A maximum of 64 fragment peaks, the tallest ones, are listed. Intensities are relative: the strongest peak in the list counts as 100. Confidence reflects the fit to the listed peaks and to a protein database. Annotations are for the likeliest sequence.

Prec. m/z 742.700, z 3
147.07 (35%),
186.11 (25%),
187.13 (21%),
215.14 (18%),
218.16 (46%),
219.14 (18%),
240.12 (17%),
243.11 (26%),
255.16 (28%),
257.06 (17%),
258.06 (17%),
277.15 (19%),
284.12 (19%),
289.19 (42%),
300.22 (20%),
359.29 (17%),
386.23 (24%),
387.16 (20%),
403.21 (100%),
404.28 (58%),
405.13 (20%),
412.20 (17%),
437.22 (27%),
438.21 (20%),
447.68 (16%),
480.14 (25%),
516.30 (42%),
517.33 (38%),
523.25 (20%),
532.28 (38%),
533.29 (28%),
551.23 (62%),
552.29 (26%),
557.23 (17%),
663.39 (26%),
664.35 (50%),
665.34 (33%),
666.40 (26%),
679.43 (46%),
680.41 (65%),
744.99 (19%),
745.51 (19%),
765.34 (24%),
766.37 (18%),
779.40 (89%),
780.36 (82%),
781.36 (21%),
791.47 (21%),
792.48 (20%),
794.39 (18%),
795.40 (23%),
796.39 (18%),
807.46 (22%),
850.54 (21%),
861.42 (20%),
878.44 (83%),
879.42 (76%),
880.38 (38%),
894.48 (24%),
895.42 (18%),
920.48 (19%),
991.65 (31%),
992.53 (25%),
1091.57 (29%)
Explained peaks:
| m/z | ion |
|---|---|
| 147.07 | y1 +K |
| 894.48 | y10 |
| 447.68 | y10(2+) |
| 412.20 | y15(3+) |
| 284.12 | b3 +GEP |
| 861.42 | b12-H2O |
| 850.54 | b24(2+) or y23-H2O(2+) |
Match: GEPPGAGGAGGAGGPGGAGGGGVPGHVSK
Certainty: 35%
Alternatives: another sequence or form - 65%

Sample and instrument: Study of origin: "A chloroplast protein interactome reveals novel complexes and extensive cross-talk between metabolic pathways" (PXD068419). This one is from Chlamydomonas reinhardtii. Sample conditions: material: cells; genotype: expressing Venus-3xFLAG-tagged chloroplast protein; treatment: anti-FLAG affinity purification; medium: TP medium, air bubbling, 150 umol photons m-2 s-1 light; extract: FLAG pull-down eluate, in-gel tryptic digest. Digest: trypsin. Recorded on Orbitrap Fusion Lumos. MS2 resolution: low (0.5 m/z tolerance).